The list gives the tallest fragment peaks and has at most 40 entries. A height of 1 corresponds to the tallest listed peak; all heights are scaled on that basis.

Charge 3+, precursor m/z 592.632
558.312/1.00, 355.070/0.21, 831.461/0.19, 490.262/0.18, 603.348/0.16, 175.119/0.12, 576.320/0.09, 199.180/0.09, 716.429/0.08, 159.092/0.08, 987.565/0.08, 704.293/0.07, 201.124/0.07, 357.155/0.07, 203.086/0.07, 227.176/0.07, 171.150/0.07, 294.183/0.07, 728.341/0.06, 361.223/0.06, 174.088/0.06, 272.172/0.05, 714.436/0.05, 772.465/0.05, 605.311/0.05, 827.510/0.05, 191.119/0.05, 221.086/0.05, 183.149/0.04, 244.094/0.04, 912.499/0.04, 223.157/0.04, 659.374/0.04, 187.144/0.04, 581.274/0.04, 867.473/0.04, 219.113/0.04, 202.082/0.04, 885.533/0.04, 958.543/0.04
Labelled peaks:
y1 +R	175.119
y3 +SV	361.223
y4 +E	490.262
y5 +L	603.348
y6 +L	716.429
y7 +D	831.461
b2 +NS	202.082
b7	704.293
a2	174.088
First choice: NSGDKSDIQDLLESVR
Probability correct: 99%
Chemical formula: C72H122N22O30; Monoisotopic mass: 1774.8697 Da; Share of listed intensity explained: 25%; Bond coverage: 8 of 15; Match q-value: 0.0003; Observed mass: 1774.874 Da; Specificity: one end was not made by the enzyme

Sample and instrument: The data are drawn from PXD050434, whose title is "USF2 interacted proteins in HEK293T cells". The sample is from Homo sapiens. Experimental condition: strain: HEK293T; material: cells; genotype: overexpression of GFP-USF2; treatment: GFP-Trap pull-down (bait GFP-USF2); extract: GFP-Trap eluate. Peptides were generated by digestion with trypsin. Spectra were recorded on Orbitrap Exploris 240 using HCD fragmentation.